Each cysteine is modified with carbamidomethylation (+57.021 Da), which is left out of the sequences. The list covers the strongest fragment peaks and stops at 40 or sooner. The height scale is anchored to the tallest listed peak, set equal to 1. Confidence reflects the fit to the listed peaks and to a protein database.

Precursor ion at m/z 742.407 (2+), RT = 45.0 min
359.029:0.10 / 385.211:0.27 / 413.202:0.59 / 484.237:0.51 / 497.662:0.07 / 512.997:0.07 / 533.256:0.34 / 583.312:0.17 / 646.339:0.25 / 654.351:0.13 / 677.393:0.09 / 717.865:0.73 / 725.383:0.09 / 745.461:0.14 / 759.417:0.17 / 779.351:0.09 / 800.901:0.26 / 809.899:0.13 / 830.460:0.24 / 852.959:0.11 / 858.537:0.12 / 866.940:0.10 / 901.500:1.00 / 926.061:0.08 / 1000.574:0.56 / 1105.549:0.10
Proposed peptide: [Gln->pyro-Glu]-QTSLAVAALLGAEEK (prob. 99%)
Cleavages seen: 7 of 14 | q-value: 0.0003
Assigned peaks:
ion	m/z
y9	901.500
b4	413.202
y10	1000.574
b5	484.237
y5	533.256
y6	646.339
y8	830.460
b6	583.312
y7	759.417
b7	654.351
b8	725.383

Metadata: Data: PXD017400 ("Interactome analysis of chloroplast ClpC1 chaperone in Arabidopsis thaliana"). The sample under study is from Arabidopsis thaliana. The sample: material: rosette leaf, StrepTactin affinity eluate. The enzyme used for digestion was trypsin. Mass spectrometer: Q Exactive.